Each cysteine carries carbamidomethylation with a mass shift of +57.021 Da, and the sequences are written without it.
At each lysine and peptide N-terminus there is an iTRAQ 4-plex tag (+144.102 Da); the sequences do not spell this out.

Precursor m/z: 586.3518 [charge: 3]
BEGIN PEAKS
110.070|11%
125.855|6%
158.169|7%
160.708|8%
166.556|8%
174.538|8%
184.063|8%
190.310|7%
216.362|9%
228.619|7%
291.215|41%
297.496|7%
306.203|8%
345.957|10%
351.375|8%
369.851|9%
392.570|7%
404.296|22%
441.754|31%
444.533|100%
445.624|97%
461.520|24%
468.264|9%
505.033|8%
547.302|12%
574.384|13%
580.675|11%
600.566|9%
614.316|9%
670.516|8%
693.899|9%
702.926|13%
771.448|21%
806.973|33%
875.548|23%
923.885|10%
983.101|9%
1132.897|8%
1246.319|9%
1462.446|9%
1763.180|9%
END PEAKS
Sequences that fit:
1. AHQEKPNFIIK (confidence 99%)
Modifications: only the fixed ones | Formula: C73[13C]9H133N20[15N]3O19 | Error: -1.4 ppm | Explained intensity: 27% | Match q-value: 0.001 | Species: Homo sapiens | Order not shown by the fragments: Q3-K5, P6-N7, F8-I9
Annotation:
291.215: y1
404.296: y2
875.548: y6
702.926: y9^2+
771.448: y10^2+
441.754: b5^2+
547.302: b7^2+
580.675: precursor-NH3^3+
110.070: imm. H

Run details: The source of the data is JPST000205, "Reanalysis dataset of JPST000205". The material is from Homo sapiens. Sample details: strain: HCT116; material: cells; health: colorectal cancer; itraq mix: metastatic clone (116, 117) vs non-metastatic parent clone (114, 115). The proteins underwent trypsin digestion. Spectra were acquired on LTQ Orbitrap Velos.